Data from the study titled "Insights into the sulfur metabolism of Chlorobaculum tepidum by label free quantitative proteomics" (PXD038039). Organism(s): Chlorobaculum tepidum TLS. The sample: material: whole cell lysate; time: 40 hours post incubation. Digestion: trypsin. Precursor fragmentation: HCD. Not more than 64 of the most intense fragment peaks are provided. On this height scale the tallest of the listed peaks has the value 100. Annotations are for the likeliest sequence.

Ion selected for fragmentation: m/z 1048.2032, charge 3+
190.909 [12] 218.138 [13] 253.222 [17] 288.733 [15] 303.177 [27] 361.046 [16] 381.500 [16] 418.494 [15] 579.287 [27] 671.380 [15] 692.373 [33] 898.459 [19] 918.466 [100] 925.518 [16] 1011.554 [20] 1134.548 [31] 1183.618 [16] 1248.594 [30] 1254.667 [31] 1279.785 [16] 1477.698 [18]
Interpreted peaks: 303.18 is y2, 579.29 is y4, 692.37 is y5, 918.47 is y7, 1134.55 is y9, 1248.59 is y10, 1477.70 is y12, 898.46 is b9, 1011.55 is b10, 1183.62 is b12, 1254.67 is b13
Top candidate: KLAGDIGENLATAILNATQNSEPEIFEQR (0.90)
Modified residues: none | Error: -2.1 ppm | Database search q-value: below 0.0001 | Source protein: Pyruvate flavodoxin/ferrodoxin oxidoreductase (nifJ, Q8KC02) | Protein's organism: Chlorobaculum tepidum | Residues the ladder does not order: K1-N9, A11-T12, I14-A17, T18-Q19, S21-E22, P23-E24, F26-E27, Q28-R29